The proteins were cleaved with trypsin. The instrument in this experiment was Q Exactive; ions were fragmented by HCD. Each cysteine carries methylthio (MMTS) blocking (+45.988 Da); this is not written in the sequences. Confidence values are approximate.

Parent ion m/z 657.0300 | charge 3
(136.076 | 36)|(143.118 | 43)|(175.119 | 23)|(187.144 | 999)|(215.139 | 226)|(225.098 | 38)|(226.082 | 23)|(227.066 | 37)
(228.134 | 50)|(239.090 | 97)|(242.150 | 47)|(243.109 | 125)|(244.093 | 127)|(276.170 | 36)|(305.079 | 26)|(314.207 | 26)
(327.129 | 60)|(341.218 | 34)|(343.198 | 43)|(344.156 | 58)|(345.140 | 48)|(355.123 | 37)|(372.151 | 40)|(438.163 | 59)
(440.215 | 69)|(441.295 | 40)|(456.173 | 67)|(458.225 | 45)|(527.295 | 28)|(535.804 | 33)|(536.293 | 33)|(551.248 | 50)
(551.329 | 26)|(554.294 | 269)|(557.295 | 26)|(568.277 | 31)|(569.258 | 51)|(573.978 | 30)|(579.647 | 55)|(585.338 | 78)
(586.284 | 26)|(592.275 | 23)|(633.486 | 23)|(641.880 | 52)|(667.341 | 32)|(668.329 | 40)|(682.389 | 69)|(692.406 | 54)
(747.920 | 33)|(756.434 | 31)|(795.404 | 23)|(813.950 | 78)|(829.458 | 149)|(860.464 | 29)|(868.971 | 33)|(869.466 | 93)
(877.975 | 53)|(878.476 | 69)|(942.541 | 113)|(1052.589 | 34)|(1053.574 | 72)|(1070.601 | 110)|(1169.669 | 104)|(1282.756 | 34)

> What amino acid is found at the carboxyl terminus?
Residue: serine (S).

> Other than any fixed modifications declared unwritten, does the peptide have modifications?
No reportable modification.

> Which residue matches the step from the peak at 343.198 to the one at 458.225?
Here the gap is 115.027, a match for aspartate (D) with its residue mass of 115.027.

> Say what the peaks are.
243.109	y2
344.156	y3
554.294	y5
682.389	y6
829.458	y7
942.541	y8
1070.601	y9
535.804	y9++
1169.669	y10
585.338	y10++
1282.756	y11
641.880	y11++
692.406	y12++
756.434	y13++
813.950	y14++
877.975	y15++
215.139	b2
343.198	b3
458.225	b4
586.284	b5
225.098	y2-H2O
1052.589	y9-H2O
1053.574	y9-NH3
527.295	y9-NH3++
868.971	y15-H2O++
869.466	y15-NH3++
440.215	b4-H2O
568.277	b5-H2O
569.258	b5-NH3
747.920	b13-H2O++
187.144	a2
228.134	int VQ
242.150	int LQ
244.093	int QD
276.170	int FK
314.207	int TLV
327.129	int DQT-H2O
341.218	int LVQ
345.140	int DQT
372.151	int QDQ
878.476	y15++ isotope

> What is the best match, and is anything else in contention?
{"TLQDQTLVQIFKPLTHS": 0.99}

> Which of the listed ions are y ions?
y2, y3, y5, y6, y7, y8, y9, y10, y11, y12, y13, y14 and y15.

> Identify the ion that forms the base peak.
m/z: 187.144 | Ion: a2 | Description: the first 2 residues (TL), charge 1+, minus CO

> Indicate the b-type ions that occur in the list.
b2, b3, b4 and b5.